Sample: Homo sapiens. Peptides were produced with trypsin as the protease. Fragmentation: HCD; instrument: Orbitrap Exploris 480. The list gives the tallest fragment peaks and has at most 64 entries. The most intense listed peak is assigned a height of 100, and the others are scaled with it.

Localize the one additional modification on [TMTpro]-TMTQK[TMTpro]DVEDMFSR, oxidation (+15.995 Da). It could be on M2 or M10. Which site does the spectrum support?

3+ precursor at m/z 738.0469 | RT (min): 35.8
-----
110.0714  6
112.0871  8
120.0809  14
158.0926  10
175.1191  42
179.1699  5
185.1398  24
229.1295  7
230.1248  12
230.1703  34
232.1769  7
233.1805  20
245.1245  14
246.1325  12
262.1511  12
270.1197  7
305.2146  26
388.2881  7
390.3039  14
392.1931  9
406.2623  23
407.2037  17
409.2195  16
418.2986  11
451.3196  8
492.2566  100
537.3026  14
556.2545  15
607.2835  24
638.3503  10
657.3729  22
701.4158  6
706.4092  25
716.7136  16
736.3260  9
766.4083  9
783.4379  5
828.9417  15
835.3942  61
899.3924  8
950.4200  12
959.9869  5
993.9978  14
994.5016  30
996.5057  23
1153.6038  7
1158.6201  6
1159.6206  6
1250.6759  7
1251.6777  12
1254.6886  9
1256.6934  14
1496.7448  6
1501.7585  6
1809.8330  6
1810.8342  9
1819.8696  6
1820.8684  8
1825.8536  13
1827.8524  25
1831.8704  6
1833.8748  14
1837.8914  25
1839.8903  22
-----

The site that agrees with y(4) at 556.2545, b(6) 2+ at 657.3729 and b(9) 2+ at 828.9417 is M10 and not M2. The modified site is M10, giving [TMTpro]-TMTQK[TMTpro]DVEDM[Oxidation]FSR.

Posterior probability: 99%
Peak labels: 175.1191 = y(1) +R, 262.1511 = y(2) +S, 409.2195 = y(3) +F, 556.2545 = y(4) +M[Oxidation], 899.3924 = y(7) +VED, 406.2623 = b(1) +[TMTpro]-T, 537.3026 = b(2) +M, 638.3503 = b(3) +T, 766.4083 = b(4) +Q, 657.3729 = b(6) 2+ +K[TMTpro]D, 828.9417 = b(9) 2+ +VED, 158.0926 = y(1)-NH3, 245.1245 = y(2)-NH3, 392.1931 = y(3)-NH3, 492.2566 = y(4)-CH4SO, 270.1197 = y(4)-NH3 2+, 607.2835 = y(5)-CH4SO, 736.3260 = y(6)-CH4SO, 835.3942 = y(7)-CH4SO, 950.4200 = y(8)-CH4SO, 716.7136 = prec-CH4SO 3+, 112.0871 = immonium R-NH3, 120.0809 = immonium F, 305.2146 = tag ion